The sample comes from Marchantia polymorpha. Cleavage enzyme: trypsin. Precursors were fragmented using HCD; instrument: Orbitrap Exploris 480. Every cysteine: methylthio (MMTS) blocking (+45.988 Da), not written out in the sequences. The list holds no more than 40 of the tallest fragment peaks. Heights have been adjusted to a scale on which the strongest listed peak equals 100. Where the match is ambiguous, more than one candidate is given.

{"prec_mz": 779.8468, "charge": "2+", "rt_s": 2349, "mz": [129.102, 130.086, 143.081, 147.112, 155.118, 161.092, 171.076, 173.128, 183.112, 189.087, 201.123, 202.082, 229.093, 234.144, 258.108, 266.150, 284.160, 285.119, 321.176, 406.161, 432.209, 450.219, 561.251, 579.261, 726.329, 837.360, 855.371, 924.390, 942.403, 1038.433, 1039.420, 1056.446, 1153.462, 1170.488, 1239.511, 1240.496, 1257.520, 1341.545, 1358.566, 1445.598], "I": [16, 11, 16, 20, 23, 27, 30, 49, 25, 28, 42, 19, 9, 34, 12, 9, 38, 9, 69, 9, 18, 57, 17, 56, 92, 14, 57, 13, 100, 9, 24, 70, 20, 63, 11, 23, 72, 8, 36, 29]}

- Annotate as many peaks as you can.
  147.11 (y1) | 234.14 (y2) | 321.18 (y3) | 450.22 (y4) | 579.26 (y5) | 726.33 (y6) | 855.37 (y7) | 942.40 (y8) | 1056.45 (y9) | 1170.49 (y10) | 1257.52 (y11) | 1358.57 (y12) | 1445.60 (y13) | 201.12 (b2) | 129.10 (y1-H2O) | 130.09 (y1-NH3) | 432.21 (y4-H2O) | 561.25 (y5-H2O) | 837.36 (y7-H2O) | 924.39 (y8-H2O) | 1038.43 (y9-H2O) | 1039.42 (y9-NH3) | 1153.46 (y10-NH3) | 1239.51 (y11-H2O) | 1240.50 (y11-NH3) | 1341.55 (y12-NH3) | 183.11 (b2-H2O) | 284.16 (b3-H2O) | 173.13 (a2) | 161.09 (int ST-CO) | 171.08 (int ST-H2O) | 189.09 (int ST) | 202.08 (int SN) | 229.09 (int NN) | 406.16 (int EFE)

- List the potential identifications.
  LSTSNNSEFEESSK [high, 99%]

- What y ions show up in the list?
  y1, y2, y3, y4, y5, y6, y7, y8, y9, y10, y11, y12 and y13.

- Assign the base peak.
  It is y8 at m/z 942.403: the last 8 residues (SEFEESSK), charge 1+.